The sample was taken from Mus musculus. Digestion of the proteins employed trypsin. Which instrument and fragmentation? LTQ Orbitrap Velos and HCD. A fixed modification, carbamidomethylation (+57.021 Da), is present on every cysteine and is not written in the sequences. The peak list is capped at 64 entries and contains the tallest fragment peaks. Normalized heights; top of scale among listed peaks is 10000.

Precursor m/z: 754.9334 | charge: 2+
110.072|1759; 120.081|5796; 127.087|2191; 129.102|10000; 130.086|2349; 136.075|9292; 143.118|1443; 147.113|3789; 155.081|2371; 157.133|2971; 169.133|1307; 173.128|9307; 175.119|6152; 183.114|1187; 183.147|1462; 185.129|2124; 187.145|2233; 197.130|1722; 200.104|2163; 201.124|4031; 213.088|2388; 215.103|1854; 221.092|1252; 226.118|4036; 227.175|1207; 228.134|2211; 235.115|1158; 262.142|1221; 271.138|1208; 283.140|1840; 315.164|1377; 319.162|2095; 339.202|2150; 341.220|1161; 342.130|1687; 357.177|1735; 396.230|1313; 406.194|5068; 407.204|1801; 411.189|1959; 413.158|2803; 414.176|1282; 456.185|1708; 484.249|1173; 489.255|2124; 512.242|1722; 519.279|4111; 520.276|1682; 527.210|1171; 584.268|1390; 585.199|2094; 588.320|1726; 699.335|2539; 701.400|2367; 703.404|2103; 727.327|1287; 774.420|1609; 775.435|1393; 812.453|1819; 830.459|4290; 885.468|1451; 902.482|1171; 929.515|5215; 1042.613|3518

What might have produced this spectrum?
1) AIGPQLVQ[Deamidated]LVWQR | very strong

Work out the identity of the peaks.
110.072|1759 [unassigned]; 120.081|5796 [unassigned]; 127.087|2191 [unassigned]; 129.102|10000 [unassigned]; 130.086|2349 [unassigned]; 136.075|9292 [unassigned]; 143.118|1443 [unassigned]; 147.113|3789 [unassigned]; 155.081|2371 [unassigned]; 157.133|2971 [a(2)]; 169.133|1307 [unassigned]; 173.128|9307 [unassigned]; 175.119|6152 [y(1)]; 183.114|1187 [unassigned]; 183.147|1462 [unassigned]; 185.129|2124 [b(2)]; 187.145|2233 [unassigned]; 197.130|1722 [unassigned]; 200.104|2163 [unassigned]; 201.124|4031 [unassigned]; 213.088|2388 [unassigned]; 215.103|1854 [unassigned]; 221.092|1252 [unassigned]; 226.118|4036 [unassigned]; 227.175|1207 [unassigned]; 228.134|2211 [unassigned]; 235.115|1158 [unassigned]; 262.142|1221 [unassigned]; 271.138|1208 [unassigned]; 283.140|1840 [unassigned]; 315.164|1377 [unassigned]; 319.162|2095 [unassigned]; 339.202|2150 [b(4)]; 341.220|1161 [unassigned]; 342.130|1687 [unassigned]; 357.177|1735 [unassigned]; 396.230|1313 [unassigned]; 406.194|5068 [unassigned]; 407.204|1801 [unassigned]; 411.189|1959 [unassigned]; 413.158|2803 [unassigned]; 414.176|1282 [unassigned]; 456.185|1708 [unassigned]; 484.249|1173 [unassigned]; 489.255|2124 [y(3)]; 512.242|1722 [unassigned]; 519.279|4111 [unassigned]; 520.276|1682 [unassigned]; 527.210|1171 [unassigned]; 584.268|1390 [unassigned]; 585.199|2094 [unassigned]; 588.320|1726 [y(4)]; 699.335|2539 [unassigned]; 701.400|2367 [y(5)]; 703.404|2103 [unassigned]; 727.327|1287 [unassigned]; 774.420|1609 [unassigned]; 775.435|1393 [unassigned]; 812.453|1819 [unassigned]; 830.459|4290 [y(6)]; 885.468|1451 [unassigned]; 902.482|1171 [unassigned]; 929.515|5215 [y(7)]; 1042.613|3518 [y(8)]

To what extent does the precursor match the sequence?
A theoretical m/z of 754.9328 puts the error at +0.8 ppm.

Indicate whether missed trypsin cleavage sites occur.
Zero missed sites.

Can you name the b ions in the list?
b2 and b4.